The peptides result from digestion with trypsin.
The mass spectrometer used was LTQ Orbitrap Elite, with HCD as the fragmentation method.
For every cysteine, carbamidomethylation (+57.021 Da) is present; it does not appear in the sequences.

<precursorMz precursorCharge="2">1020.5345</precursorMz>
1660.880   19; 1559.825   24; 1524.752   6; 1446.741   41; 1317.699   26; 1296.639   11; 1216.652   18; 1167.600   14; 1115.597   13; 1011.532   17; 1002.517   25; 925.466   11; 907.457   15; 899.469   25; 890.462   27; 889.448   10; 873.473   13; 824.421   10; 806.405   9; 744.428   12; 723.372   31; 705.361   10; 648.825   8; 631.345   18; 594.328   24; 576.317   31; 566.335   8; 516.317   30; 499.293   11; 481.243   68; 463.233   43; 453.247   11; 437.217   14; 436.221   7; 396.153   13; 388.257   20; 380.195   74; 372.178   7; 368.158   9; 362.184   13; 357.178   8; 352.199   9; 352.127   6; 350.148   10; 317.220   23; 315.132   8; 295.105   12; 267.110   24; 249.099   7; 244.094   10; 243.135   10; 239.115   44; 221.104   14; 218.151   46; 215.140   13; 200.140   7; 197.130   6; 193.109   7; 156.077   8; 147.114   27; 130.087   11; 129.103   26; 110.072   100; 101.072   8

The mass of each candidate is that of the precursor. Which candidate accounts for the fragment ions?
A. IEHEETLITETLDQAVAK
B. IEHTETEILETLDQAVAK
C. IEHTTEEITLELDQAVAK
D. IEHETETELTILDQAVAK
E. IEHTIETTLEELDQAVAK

E, namely IEHTIETTLEELDQAVAK.

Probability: 99%
Peak labels:
147.114: y1
218.151: y2
317.220: y3
388.257: y4
516.317: y5
631.345: y6
744.428: y7
873.473: y8
1002.517: y9
1115.597: y10
1216.652: y11
1317.699: y12
1446.741: y13
1559.825: y14
1660.880: y15
899.469: y16++
243.135: b2
380.195: b3
481.243: b4
594.328: b5
723.372: b6
824.421: b7
925.466: b8
1167.600: b10
1296.639: b11
648.825: b11++
705.361: b12++
1524.752: b13
129.103: y1-H2O
130.087: y1-NH3
200.140: y2-H2O
499.293: y5-NH3
890.462: y16-H2O++
362.184: b3-H2O
463.233: b4-H2O
576.317: b5-H2O
806.405: b7-H2O
907.457: b8-H2O
215.140: a2
352.199: a3
453.247: a4
566.335: a5
1011.532: precursor-H2O++
221.104: internal-HT-H2O
239.115: internal-HT
244.094: internal-DQ
249.099: internal-EH-H2O
267.110: internal-EH
315.132: internal-DQA
350.148: internal-EHT-H2O
357.178: internal-LDQ
368.158: internal-EHT
372.178: internal-LEE
101.072: imm Q
110.072: imm H